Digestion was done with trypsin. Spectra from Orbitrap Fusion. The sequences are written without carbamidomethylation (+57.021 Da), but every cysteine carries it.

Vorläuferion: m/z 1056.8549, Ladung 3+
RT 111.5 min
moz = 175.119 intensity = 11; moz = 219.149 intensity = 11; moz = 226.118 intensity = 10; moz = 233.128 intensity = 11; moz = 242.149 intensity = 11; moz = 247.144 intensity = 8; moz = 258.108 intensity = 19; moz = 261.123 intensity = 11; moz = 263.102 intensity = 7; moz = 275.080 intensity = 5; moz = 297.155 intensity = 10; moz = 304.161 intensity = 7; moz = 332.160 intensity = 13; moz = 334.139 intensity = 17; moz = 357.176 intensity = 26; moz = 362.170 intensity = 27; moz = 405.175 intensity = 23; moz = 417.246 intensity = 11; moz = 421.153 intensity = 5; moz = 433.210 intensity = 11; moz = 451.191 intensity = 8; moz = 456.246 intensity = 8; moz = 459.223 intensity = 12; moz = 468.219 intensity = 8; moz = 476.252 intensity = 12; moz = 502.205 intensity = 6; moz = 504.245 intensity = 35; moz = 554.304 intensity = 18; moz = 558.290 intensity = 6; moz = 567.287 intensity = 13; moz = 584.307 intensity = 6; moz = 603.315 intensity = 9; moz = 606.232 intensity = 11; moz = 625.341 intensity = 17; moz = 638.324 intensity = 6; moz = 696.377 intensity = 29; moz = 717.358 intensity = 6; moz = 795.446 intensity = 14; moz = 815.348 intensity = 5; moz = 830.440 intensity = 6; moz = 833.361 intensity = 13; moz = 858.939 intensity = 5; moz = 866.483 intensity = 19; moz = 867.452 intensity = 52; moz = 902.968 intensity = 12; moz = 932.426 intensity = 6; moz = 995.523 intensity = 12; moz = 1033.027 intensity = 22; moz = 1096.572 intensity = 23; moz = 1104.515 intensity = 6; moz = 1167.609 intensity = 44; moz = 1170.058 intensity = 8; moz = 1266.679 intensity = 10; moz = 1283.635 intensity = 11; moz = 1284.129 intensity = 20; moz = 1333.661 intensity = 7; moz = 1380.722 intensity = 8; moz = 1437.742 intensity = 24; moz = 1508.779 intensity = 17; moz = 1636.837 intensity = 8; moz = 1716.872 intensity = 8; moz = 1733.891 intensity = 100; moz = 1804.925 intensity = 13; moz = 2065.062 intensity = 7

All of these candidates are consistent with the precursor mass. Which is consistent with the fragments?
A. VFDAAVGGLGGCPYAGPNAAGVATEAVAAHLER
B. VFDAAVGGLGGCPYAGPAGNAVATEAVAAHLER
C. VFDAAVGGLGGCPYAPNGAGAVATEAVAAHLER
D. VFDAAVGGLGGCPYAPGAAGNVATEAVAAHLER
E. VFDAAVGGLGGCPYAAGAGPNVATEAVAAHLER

D
The matched b and y ions number 29 for A, 30 for B, 30 for C, 32 for D and 30 for E.

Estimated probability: 99%
Peaks accounted for: 175.119 -> y1+, 219.149 -> a2+, 226.118 -> internal APG, 233.128 -> internal PY-CO, 242.149 -> internal AAV, 247.144 -> b2+, 258.108 -> internal DAA, 261.123 -> internal PY, 263.102 -> internal FD, 275.080 -> internal GGC, 297.155 -> internal APGA, 304.161 -> y2+, 332.160 -> internal PYA, 334.139 -> internal FDA, 357.176 -> internal DAAV, 362.170 -> b3+, 405.175 -> internal FDAA, 417.246 -> y3+, 421.153 -> internal CPY, 433.210 -> b4+, 468.219 -> internal PGAAGN, 476.252 -> a5+, 504.245 -> b5+, 554.304 -> y4+, 584.307 -> y11++, 603.315 -> b6+, 625.341 -> y5+, 696.377 -> y6+, 717.358 -> b8+, 795.446 -> y7+, 830.440 -> b9+, 858.939 -> y18-NH3++, 866.483 -> y8+, 867.452 -> y18++, 902.968 -> y19++, 995.523 -> y9+, 1033.027 -> y21++, 1096.572 -> y10+, 1104.515 -> b12+, 1167.609 -> y11+, 1170.058 -> y24++, 1266.679 -> y12+, 1283.635 -> y27++, 1284.129 -> y27++ isotope, 1380.722 -> y13+, 1437.742 -> y14+, 1508.779 -> y15+, 1636.837 -> y17+, 1716.872 -> y18-NH3+, 1733.891 -> y18+, 1804.925 -> y19+